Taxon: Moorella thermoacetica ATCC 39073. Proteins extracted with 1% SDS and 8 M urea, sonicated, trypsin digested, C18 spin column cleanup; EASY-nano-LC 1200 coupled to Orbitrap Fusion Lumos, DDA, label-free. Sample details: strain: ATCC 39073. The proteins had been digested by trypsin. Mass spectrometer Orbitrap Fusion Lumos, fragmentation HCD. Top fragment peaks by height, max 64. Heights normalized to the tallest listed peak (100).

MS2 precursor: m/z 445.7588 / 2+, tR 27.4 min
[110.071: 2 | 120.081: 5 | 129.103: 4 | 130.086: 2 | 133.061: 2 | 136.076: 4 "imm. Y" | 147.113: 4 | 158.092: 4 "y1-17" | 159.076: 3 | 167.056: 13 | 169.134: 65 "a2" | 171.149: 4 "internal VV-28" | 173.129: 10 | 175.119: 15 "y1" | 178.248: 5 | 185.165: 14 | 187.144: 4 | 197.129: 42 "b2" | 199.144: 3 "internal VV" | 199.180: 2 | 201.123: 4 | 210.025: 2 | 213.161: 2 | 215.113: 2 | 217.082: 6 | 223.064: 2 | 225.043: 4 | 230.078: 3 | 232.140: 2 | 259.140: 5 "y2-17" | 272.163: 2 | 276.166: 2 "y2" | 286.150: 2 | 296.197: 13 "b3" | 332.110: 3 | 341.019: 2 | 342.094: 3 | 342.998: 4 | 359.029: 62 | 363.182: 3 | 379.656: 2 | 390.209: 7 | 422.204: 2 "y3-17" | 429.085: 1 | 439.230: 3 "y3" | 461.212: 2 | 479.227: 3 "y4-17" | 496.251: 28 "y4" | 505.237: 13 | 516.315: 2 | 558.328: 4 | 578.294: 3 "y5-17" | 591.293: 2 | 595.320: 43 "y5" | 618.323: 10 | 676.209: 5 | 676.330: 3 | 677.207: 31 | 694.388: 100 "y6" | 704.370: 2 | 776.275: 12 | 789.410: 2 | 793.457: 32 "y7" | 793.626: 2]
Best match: PVVVGYTR
Confidence: almost certain, 99%
PTMs: none; Molecular formula: C41H67N11O11; Calculated mass: 889.5022 Da; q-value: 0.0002